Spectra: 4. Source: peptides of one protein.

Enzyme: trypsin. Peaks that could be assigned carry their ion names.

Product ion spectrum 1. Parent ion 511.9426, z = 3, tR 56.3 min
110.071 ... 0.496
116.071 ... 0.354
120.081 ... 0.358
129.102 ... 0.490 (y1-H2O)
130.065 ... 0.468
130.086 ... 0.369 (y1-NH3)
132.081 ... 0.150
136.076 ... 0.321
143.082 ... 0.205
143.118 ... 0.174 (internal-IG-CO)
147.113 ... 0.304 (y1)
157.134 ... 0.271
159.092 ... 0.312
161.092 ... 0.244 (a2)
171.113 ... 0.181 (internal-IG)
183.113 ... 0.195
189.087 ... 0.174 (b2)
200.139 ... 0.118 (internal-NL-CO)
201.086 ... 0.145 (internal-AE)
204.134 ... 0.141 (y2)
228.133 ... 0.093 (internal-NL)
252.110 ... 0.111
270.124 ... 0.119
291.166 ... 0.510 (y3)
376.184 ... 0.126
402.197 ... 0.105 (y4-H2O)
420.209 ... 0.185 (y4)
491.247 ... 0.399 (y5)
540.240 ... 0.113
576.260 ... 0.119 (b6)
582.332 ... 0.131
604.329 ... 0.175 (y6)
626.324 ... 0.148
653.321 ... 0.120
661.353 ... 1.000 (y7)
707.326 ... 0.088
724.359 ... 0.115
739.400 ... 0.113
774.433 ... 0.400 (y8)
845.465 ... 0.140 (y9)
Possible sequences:
- STTTANLAIGLAESGK, probability 99%

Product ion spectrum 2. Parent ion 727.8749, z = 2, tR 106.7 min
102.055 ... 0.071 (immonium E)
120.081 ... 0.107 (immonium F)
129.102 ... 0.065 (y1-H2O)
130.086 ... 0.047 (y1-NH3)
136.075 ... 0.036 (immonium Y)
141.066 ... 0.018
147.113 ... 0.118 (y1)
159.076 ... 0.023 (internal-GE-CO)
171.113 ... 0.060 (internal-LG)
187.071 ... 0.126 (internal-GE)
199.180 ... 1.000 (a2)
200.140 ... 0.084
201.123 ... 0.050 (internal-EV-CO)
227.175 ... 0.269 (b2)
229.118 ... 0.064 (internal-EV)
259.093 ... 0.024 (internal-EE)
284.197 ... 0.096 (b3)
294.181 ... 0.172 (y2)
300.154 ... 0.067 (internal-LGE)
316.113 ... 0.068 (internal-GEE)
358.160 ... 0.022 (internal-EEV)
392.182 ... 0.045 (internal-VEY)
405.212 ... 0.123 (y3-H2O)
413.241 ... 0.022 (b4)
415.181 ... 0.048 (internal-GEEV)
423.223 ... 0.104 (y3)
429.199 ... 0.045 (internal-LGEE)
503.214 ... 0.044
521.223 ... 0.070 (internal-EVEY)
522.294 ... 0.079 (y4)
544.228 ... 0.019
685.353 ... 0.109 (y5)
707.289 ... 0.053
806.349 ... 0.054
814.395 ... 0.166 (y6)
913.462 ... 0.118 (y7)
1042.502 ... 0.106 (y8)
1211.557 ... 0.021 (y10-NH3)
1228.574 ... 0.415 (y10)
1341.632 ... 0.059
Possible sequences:
- ILGEEVEYVEFK, probability 99%

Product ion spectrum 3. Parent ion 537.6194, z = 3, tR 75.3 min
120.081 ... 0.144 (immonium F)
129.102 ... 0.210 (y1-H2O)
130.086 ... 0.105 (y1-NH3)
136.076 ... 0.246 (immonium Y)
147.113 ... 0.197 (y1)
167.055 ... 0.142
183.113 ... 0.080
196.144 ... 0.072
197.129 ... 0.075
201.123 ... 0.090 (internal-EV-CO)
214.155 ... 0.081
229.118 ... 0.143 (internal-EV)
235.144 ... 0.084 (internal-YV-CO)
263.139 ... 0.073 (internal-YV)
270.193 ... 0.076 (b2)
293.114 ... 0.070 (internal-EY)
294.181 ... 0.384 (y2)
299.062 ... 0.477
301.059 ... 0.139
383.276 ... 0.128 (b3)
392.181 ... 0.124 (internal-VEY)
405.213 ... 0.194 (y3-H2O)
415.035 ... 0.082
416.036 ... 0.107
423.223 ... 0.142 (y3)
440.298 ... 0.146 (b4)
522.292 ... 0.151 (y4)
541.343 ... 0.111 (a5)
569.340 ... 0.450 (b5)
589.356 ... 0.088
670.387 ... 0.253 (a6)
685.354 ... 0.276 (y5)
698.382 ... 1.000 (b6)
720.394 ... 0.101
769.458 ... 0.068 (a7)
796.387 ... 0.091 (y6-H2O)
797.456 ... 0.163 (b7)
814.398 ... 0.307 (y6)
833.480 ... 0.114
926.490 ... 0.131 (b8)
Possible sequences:
- RILGEEVEYVEFK, probability 99%

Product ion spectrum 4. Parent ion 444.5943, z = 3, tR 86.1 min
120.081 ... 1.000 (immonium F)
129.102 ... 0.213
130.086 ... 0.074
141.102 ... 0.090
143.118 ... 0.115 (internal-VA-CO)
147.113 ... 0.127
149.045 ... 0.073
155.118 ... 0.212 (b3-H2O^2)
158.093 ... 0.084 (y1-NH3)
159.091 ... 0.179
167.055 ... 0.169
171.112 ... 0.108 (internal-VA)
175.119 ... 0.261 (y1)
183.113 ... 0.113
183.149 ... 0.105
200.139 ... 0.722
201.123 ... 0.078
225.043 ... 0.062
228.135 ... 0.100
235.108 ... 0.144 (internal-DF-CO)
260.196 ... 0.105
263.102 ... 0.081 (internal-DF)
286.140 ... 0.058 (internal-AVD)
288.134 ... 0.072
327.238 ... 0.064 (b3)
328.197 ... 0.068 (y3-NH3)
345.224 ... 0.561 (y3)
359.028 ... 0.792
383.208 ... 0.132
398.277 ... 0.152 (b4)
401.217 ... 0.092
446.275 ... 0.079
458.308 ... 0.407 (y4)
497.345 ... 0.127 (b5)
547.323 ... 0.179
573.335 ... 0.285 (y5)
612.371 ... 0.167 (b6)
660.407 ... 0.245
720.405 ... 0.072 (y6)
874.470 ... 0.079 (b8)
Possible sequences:
- KVVAVDFDIGLR, probability 99%

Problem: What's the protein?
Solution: Septum site-determining protein MinD (minD, O25098, Helicobacter pylori).

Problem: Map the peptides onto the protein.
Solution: STTTANLAIGLAESGK (17-32), KVVAVDFDIGLR (33-44), RILGEEVEYVEFK (242-254), ILGEEVEYVEFK (243-254).

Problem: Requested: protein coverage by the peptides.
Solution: 15% (41 of 268 residues).